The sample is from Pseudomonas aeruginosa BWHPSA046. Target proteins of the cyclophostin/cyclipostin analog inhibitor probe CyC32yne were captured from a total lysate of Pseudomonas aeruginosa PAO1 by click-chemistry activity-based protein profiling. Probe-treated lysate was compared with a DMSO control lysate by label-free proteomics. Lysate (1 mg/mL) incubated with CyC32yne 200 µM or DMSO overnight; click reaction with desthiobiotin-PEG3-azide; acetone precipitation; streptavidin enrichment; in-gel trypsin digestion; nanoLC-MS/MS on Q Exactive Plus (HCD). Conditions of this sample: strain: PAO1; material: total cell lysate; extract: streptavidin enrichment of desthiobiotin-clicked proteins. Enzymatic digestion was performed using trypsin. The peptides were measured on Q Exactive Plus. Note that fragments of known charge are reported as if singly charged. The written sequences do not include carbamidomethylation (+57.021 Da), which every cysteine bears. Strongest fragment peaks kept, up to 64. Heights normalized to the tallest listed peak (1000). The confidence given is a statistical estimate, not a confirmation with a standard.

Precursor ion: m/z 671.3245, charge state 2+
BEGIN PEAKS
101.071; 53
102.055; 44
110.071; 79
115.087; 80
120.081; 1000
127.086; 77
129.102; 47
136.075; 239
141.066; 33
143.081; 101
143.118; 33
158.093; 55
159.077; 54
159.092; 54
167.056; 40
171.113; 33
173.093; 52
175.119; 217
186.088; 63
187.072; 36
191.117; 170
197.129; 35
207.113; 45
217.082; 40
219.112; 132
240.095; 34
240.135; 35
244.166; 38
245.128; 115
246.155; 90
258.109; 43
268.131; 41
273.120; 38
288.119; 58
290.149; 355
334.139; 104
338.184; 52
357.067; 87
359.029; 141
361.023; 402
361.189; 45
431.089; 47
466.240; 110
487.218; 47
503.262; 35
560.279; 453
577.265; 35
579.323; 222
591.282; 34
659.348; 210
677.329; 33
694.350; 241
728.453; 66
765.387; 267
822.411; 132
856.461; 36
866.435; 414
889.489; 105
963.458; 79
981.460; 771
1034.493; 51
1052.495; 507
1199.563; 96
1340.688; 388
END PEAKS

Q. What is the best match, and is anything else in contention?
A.
1. AAFADTADIQYR | firm

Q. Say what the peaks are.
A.
mz,ion
101.071,immonium Q
115.087,a(2)
120.081,immonium F
136.075,immonium Y
143.081,b(2)
158.093,y(1)-NH3
159.077,internal-AD-CO
173.093,internal-TA
175.119,y(1)
187.072,internal-AD
191.117,internal-AF-CO
217.082,internal-DT
219.112,internal-AF
288.119,internal-ADT
290.149,b(3)
334.139,internal-FAD
338.184,y(2)
361.189,b(4)
466.240,y(3)
577.265,b(6)
579.323,y(4)
591.282,y(10)-H2O++
677.329,y(5)-NH3
694.350,y(5)
765.387,y(6)
866.435,y(7)
963.458,y(8)-H2O
981.460,y(8)
1034.493,y(9)-H2O
1052.495,y(9)
1199.563,y(10)